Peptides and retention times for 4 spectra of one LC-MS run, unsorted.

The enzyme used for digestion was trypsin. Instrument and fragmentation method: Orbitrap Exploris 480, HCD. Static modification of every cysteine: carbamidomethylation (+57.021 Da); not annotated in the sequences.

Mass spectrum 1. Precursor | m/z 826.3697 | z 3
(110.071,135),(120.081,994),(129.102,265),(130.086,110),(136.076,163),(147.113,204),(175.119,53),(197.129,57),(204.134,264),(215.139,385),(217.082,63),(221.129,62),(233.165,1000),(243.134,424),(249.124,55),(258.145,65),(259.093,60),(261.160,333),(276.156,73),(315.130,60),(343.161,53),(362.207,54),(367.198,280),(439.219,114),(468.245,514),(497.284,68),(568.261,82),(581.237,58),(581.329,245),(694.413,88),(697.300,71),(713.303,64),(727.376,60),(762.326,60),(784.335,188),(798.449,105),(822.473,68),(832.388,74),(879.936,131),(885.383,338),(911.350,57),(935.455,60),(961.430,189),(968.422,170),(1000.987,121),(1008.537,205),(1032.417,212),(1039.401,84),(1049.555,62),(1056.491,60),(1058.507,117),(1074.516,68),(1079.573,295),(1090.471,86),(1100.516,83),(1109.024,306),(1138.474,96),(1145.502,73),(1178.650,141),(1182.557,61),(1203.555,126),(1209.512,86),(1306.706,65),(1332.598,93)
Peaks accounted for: y1+ +K at 147.113, y2+ +E at 276.156, y3+ +Y at 439.219, y4+ +E at 568.261, y5+ +E at 697.300, y6+ +S at 784.335, y7+ +T at 885.383, y8+ +M(+15.99) at 1032.417, y9+ +L at 1145.502, b2+ +IE at 243.134, b7+ at 832.388, b8+ +E at 961.430, b9+ +L at 1074.516, b10+ +E at 1203.555, b11+ +E at 1332.598, y1-H2O+ at 129.102, y1-NH3+ at 130.086, y2-H2O+ at 258.145, y8-CH4SO+ at 968.422, a2+ at 215.139, Y immonium at 136.076
Likeliest peptide: IEMTNKDELEELM(+15.99)TSEEYEK (prob. 0.99)
Recorded at 56.2 min

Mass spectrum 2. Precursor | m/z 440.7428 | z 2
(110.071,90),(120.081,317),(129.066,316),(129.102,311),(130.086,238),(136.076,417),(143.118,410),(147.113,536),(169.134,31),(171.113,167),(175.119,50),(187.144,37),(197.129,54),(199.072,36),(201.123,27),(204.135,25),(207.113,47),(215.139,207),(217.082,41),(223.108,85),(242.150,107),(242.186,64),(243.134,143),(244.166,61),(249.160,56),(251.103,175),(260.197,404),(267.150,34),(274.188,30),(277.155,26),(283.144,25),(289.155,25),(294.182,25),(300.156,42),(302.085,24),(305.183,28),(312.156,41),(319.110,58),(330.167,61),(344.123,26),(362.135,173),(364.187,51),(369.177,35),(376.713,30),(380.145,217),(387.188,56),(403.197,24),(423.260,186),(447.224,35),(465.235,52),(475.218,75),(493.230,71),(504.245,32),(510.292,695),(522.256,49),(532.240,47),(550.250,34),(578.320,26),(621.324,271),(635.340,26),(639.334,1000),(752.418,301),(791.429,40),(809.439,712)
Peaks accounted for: y1+ +K at 147.113, y2+ +L at 260.197, y3+ +Y at 423.260, y4+ +S at 510.292, y5+ +E at 639.334, y6+ +L at 752.418, y6++ at 376.713, y7+ +G at 809.439, b2+ +AG at 129.066, b3+ +L at 242.150, y1-H2O+ at 129.102, y1-NH3+ at 130.086, y2-H2O+ at 242.186, y5-H2O+ at 621.324, y7-H2O+ at 791.429, int GL-CO at 143.118, int GL at 171.113, int ES-H2O at 199.072, int LE-CO at 215.139, int ES at 217.082, int SY-CO at 223.108, int LE at 243.134, int YL-CO at 249.160, int SY at 251.103, int YL at 277.155, int GLE at 300.156, int LES-H2O at 312.156, int LES at 330.167, int ESY-H2O at 362.135, int SYL at 364.187, int ESY at 380.145, int GLES at 387.188, int LESY at 493.230, Y immonium at 136.076
Likeliest peptide: AGLESYLK (prob. 0.99)
Recorded at 54.7 min

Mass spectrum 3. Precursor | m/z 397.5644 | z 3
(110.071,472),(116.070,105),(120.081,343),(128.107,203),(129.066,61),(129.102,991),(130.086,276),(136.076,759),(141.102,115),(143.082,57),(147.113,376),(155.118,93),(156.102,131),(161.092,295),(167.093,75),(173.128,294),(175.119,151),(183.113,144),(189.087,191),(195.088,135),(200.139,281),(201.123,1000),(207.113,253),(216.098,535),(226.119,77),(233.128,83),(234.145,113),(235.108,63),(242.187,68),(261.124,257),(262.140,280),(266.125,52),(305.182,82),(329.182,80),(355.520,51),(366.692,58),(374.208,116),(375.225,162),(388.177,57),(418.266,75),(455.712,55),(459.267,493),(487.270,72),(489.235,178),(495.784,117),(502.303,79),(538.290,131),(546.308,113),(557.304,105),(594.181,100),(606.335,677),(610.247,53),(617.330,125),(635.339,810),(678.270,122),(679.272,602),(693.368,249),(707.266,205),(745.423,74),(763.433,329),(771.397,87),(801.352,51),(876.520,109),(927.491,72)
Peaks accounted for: y1+ +K at 147.113, y2+ +D at 262.140, y3+ +I at 375.225, y4+ +Y at 538.290, y5+ +P at 635.339, y6+ +K at 763.433, y7+ +I at 876.520, y8++ +N at 495.784, y9++ +T at 546.308, b2+ +VT at 201.123, y1-H2O+ at 129.102, y1-NH3+ at 130.086, y5-H2O+ at 617.330, y6-H2O+ at 745.423, y8-NH3++ at 487.270, b2-H2O+ at 183.113, a2+ at 173.128, int TNI at 329.182, int PYI at 374.208, int PYID at 489.235, int IKPY at 502.303, Y immonium at 136.076
Likeliest peptide: VTNIKPYIDK (prob. 0.99)
Recorded at 45.5 min

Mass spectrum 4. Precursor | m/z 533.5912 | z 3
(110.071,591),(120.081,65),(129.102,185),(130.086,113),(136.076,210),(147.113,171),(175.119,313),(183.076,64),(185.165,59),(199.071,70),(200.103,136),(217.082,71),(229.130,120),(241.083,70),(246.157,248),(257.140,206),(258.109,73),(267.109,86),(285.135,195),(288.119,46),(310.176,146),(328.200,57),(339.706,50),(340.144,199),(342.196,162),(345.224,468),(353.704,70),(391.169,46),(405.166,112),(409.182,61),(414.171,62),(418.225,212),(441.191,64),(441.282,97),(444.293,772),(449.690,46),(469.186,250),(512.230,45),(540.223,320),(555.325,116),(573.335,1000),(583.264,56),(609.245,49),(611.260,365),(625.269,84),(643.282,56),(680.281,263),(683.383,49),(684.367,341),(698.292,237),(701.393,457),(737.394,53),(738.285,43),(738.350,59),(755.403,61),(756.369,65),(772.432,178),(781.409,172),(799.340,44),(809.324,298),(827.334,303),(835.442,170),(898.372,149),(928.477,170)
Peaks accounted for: y1+ +R at 175.119, y2+ +A at 246.157, y3+ +V at 345.224, y4+ +V at 444.293, y5+ +E at 573.335, y6+ +Q at 701.393, y7+ +A at 772.432, b3+ +AMH at 340.144, b4+ +E at 469.186, b5+ +A at 540.223, b6+ +A at 611.260, b7+ +S at 698.292, b8+ +E at 827.334, b8++ at 414.171, b9+ +A at 898.372, b9++ at 449.690, y2-NH3+ at 229.130, y3-NH3+ at 328.200, y5-H2O+ at 555.325, y6-H2O+ at 683.383, y6-NH3+ at 684.367, y6-H2O++ at 342.196, y7-NH3+ at 755.403, b7-H2O+ at 680.281, b8-H2O+ at 809.324, b8-H2O++ at 405.166, a4+ at 441.191, a5+ at 512.230, a6+ at 583.264, a8+ at 799.340, int SE-H2O at 199.071, int AQ at 200.103, int SE at 217.082, int QE at 258.109, int HE at 267.109, int ASE at 288.119, int HEAA at 409.182, H immonium at 110.071
Likeliest peptide: AMHEAASEAQEVVAR (prob. 0.99)
Another precursor seems to contribute: HFAEGTLYK/2 at m/z 533.27, with y1+ at 147.113, b2+ at 285.135, y2+ at 310.176, b6+ at 643.282, b7+ at 756.369, y7+ at 781.409, y8+ at 928.477
Recorded at 44.0 min